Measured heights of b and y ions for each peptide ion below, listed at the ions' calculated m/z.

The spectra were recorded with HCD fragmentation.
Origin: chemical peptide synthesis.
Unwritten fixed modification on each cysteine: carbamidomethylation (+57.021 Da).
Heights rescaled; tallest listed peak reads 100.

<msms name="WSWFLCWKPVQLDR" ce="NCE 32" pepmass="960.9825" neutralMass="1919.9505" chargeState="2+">
<MZ>175.119 274.119 460.198 601.311 657.853 727.410 731.387 824.427 855.505 867.943 1041.584 1201.615 1314.699 1461.767</MZ>
<rel>25 19 18 8 9 100 10 20 35 11 38 68 30 15</rel>
<label>"y1" "b2" "b3" "y9 2+" "y10 2+" "y6" "y11 2+" "y12 2+" "y7" "y13 2+" "y8" "y9" "y10" "y11"</label>
</msms>

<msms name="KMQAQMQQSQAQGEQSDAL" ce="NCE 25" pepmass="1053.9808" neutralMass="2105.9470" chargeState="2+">
<MZ>132.102 203.139 260.143 318.166 388.201 405.198 459.238 533.257 587.297 595.276 630.795 662.299 694.824 718.337 719.321 723.335 787.856 846.396 847.379 851.885 895.401 918.416 952.915 974.455 988.433 1046.475 1061.487 1133.507 1189.545 1260.582 1261.566 1388.641 1389.624 1445.662 1520.665 1574.705</MZ>
<rel>1 9 11 2 31 14 32 68 50 1 7 12 16 71 71 10 33 74 73 64 47 67 87 100 96 22 39 32 70 60 30 51 21 6 2 4</rel>
<label>"y1" "y2" "b2" "y3" "b3" "y4" "b4" "y5" "b5" "b10 2+" "b11 2+" "y6" "b12 2+" "b6" "y7" "b13 2+" "b14 2+" "b7" "y8" "b15 2+" "b16 2+" "y9" "b17 2+" "b8" "b18 2+" "y10" "b9" "y11" "b10" "b11" "y12" "b12" "y13" "b13" "y14" "b14"</label>
</msms>

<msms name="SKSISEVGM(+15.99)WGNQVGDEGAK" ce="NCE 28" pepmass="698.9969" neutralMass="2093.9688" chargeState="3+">
<MZ>147.113 216.134 218.150 275.171 303.166 338.169 394.711 402.198 404.214 416.250 459.220 468.229 487.731 503.282 519.241 561.268 576.262 580.770 589.779 632.325 646.801 654.288 675.331 682.799 710.830 731.393 760.364 788.415 803.389 840.370 917.432 935.450 940.428 974.454 1121.530 1160.533 1178.551 1292.594</MZ>
<rel>7 20 3 11 5 1 3 2 19 11 5 4 1 6 7 3 100 19 6 14 7 5 65 8 18 23 3 13 23 4 32 22 2 37 5 17 4 3</rel>
<label>"y1" "b2" "y2" "y3" "b3" "y7 2+" "b8 2+" "y8 2+" "y4" "b4" "y9 2+" "b9 2+" "y10 2+" "b5" "y5" "b10 2+" "y6" "y11 2+" "b11 2+" "b6" "b12 2+" "y12 2+" "y7" "y13 2+" "b13 2+" "b7" "b14 2+" "b8" "y8" "y16 2+" "y9" "b9" "y18 2+" "y10" "b10" "y11" "b11" "b12"</label>
</msms>